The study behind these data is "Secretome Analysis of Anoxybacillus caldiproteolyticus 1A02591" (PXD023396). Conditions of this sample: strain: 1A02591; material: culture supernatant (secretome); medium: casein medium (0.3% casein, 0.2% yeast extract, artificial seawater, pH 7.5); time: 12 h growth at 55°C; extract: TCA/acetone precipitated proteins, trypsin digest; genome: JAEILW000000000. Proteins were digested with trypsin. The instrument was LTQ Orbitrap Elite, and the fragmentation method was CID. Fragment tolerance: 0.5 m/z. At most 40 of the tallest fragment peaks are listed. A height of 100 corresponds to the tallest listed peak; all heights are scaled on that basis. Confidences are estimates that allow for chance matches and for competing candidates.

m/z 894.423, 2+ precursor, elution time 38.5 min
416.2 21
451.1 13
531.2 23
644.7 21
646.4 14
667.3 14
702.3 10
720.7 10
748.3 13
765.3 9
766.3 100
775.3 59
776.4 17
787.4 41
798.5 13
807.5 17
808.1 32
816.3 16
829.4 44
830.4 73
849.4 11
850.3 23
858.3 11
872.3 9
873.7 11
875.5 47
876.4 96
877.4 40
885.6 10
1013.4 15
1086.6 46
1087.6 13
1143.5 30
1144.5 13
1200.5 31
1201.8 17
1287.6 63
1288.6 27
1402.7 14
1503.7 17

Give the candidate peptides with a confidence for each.
GVQTDSGGPVDEDDLKR [very high]

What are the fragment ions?
1287.6 → y12
775.3 → y6
1086.6 → y9
1200.5 → y11
1143.5 → y10
1288.6 → y12 isotope
531.2 → y4
416.2 → y3
644.7 → y12^2
807.5 → b16^2 or y15-H2O^2
1503.7 → y14
776.4 → y6 isotope
816.3 → y15^2
1013.4 → b11
1402.7 → y13
646.4 → y5
1087.6 → y9 isotope
1144.5 → y10 isotope
702.3 → b8
885.6 → parent-H2O^2
872.3 → y7-H2O

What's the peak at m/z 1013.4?
The signal at m/z 1013.4 is annotated b11: the first 11 residues (GVQTDSGGPVD), charge 1+.

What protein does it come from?
Type IV pilus assembly protein PilA (HNR31_000417, A0A7V9Z457), residues 130 to 146.